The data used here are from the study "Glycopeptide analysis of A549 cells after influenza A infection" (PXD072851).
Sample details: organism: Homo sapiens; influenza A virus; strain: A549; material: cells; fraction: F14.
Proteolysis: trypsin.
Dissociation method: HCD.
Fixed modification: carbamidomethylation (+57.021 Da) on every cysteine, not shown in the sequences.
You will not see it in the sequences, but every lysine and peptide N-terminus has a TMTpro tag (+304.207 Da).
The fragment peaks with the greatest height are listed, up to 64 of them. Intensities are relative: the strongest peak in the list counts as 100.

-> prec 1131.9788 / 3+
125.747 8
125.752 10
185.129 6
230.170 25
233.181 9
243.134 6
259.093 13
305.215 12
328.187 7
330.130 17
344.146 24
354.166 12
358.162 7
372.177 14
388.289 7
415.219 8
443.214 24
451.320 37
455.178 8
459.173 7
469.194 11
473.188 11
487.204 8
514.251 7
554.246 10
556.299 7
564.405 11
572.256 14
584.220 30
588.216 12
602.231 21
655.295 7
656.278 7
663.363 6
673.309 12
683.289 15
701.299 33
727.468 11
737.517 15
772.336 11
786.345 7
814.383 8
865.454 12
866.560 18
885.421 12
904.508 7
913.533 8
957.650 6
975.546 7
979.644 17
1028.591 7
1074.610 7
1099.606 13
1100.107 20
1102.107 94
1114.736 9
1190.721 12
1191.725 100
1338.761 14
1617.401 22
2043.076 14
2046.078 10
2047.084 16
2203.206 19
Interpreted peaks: 451.320: y1 +K | 564.405: y2 +L | 727.468: y3 +Y | 913.533: y5 +GE | 1338.761: y10 | 2203.206: y18 | 1102.107: y18^2 | 737.517: b1 +K | 866.560: b2 +E | 979.644: b3 +L | 1191.725: b5 +PD | 1028.591: b13^2 | 305.215: whole tag
Peptide matches:
  KELPDPSQRPLGEPSAGLGEYLK: 90%
Mods: only the fixed ones | Mass error: +0.6 ppm | Intensity explained: 37% | Backbone bonds with an ion: 9 of 22 | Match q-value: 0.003 | Precursor neutral mass: 3392.915 Da | Stretches of unproven order: P4-D5, P6-E13, P14-L18, G19-E20